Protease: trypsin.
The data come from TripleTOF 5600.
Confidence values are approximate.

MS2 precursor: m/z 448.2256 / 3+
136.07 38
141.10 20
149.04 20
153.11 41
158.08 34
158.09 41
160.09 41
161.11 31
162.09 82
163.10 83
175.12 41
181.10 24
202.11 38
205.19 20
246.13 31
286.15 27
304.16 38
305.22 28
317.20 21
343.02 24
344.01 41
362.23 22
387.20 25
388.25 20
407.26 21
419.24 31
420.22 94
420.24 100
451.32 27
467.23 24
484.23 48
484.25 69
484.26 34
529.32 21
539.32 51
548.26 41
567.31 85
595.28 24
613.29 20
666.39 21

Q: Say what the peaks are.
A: 175.12 -> y1 +R, 304.16 -> y2 +E, 548.26 -> y4 +PM(ox), 420.24 -> b1 +(itraq8)-D, 567.31 -> b2 +F, 666.39 -> b3 +V, 286.15 -> y2-H2O, 387.20 -> y3-CH4SO, 539.32 -> a2, 305.22 -> cleaved tag

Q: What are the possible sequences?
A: (itraq8)-DFVEPM(ox)ER 99%